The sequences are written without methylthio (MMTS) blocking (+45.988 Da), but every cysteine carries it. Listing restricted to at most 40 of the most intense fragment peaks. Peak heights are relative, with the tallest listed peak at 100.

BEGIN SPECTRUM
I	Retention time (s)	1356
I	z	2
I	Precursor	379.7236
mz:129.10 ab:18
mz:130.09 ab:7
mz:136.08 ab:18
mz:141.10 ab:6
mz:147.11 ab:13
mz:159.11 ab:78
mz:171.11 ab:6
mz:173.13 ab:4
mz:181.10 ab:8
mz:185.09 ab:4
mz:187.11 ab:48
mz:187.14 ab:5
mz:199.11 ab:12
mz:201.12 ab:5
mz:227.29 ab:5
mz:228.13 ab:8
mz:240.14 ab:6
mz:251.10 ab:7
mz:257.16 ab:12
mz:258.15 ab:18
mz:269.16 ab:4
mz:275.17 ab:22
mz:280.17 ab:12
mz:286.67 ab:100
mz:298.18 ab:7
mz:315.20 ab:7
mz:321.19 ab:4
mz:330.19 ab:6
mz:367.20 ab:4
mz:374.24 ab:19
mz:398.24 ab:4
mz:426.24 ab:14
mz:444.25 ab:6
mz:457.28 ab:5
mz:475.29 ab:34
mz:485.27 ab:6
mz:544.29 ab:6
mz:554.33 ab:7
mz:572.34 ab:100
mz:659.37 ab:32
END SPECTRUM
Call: VSPTVQK
Probability: 99%
Next best: none close
Modified residues: none
Calculated mass: 757.4334 Da
Precursor mass error: -1.0 ppm
Explained intensity: 88%
Bonds covered: 6 of 6
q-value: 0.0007
Observed mass: 757.433 Da
Stretches of unproven order: none
Matched peaks:
y1-18: 129.10
y1-17: 130.09
y1: 147.11
a2: 159.11
int(PT-28): 171.11
int(TV-28): 173.13
int(PT-18): 181.10
int(SP): 185.09
b2: 187.11
int(PT): 199.11
int(TV): 201.12
int(VQ): 228.13
y2-18: 257.16
y2-17: 258.15
y2: 275.17
int(PTV-18): 280.17
y5(2+): 286.67
int(PTV): 298.18
y6-18(2+): 321.19
y6(2+): 330.19
b4-18: 367.20
y3: 374.24
int(PTVQ): 426.24
y4-18: 457.28
y4: 475.29
y5-18: 554.33
y5: 572.34
y6: 659.37

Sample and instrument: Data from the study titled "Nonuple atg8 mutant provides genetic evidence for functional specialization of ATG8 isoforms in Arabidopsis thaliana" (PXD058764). This one is from Arabidopsis thaliana. Conditions of this sample: strain: Col-0; material: seedlings, 7-day-old; extract: streptavidin pull-down of biotinylated proteins, on-bead trypsin digest. The protease here was trypsin. Run on Orbitrap Exploris 480, fragmented with HCD.